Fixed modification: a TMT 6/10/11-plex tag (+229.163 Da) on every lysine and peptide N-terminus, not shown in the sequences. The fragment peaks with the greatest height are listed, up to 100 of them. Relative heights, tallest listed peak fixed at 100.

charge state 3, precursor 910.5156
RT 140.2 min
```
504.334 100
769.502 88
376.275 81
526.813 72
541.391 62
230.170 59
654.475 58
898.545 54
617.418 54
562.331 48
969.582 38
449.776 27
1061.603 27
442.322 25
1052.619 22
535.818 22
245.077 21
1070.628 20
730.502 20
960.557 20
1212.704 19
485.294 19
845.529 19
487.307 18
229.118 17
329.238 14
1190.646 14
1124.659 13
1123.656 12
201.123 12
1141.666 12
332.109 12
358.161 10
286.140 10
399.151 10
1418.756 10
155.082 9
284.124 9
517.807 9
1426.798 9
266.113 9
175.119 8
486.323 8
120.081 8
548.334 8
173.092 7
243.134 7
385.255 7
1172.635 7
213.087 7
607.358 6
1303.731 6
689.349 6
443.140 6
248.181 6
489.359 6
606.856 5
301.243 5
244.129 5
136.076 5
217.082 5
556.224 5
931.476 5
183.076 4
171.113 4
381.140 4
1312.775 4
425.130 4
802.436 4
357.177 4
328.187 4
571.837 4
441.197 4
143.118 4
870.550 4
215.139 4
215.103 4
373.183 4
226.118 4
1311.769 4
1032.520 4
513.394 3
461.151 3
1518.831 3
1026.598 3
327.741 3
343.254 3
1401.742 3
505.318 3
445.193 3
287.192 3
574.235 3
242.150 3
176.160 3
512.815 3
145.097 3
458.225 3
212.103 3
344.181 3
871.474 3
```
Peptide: VLVLDEATAAVDLETDDLIQK
Confidence: firm, 99%
Other candidates: none close
Molecular formula: C115[13C]8H207N25[15N]2O41
Calculated mass: 2728.5152 Da
Cleavages seen: 20 of 20
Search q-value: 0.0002
Protein match: ABC-type glutathione-S-conjugate transporter (MRP, Q7KTC0)
Taxon: Drosophila melanogaster
Neutral mass: 2728.525 Da
Order taken from the database: none
Identified fragments:
m/z 504.334: y2
m/z 769.502: b5
m/z 376.275: y1
m/z 541.391: b3
m/z 230.170: whole tag
m/z 654.475: b4
m/z 898.545: b6
m/z 617.418: y3
m/z 969.582: b7
m/z 1061.603: y7
m/z 442.322: b2
m/z 1052.619: b8-H2O
m/z 245.077: int(DE)
m/z 1070.628: b8
m/z 730.502: y4
m/z 960.557: y6
m/z 1212.704: b10
m/z 845.529: y5
m/z 487.307: y2-NH3
m/z 229.118: int(LD)
m/z 329.238: b1
m/z 1190.646: y8
m/z 1124.659: b9-H2O 13C
m/z 1123.656: b9-H2O
m/z 201.123: int(LD-CO)
m/z 1141.666: b9
m/z 332.109: int(TDD)
m/z 358.161: int(LDE)
m/z 286.140: int(AVD)
m/z 1418.756: y10
m/z 155.082: int(AT-H2O)
m/z 1426.798: b12
m/z 486.323: y2-H2O
m/z 173.092: int(AT)
m/z 243.134: int(LE)
m/z 1172.635: y8-H2O
m/z 1303.731: y9
m/z 301.243: a1
m/z 244.129: int(ATA)
m/z 217.082: int(TD)
m/z 171.113: int(AV)
m/z 1312.775: b11 13C
m/z 357.177: int(AAVD)
m/z 328.187: int(VLD)
m/z 143.118: int(AV-CO)
m/z 870.550: a6
m/z 215.139: int(LE-CO)
m/z 215.103: int(VD)
m/z 226.118: int(ATA-H2O)
m/z 1311.769: b11
m/z 513.394: a3
m/z 461.151: int(ETDD)
m/z 1401.742: y10-NH3
m/z 445.193: int(TDDL)
m/z 242.150: int(IQ)
m/z 145.097: int(AT-CO)
m/z 344.181: int(LET)

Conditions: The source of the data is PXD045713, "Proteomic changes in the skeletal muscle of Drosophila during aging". The biological material was derived from Drosophila melanogaster. Sample conditions: run type: fraction series; strain: w1118; material: thorax (skeletal muscle), male; mixed conditions: age 1 week and 8 weeks; fraction: 14. The digestion used trypsin. For these measurements the instrument was Orbitrap Fusion and fragmentation was done by HCD.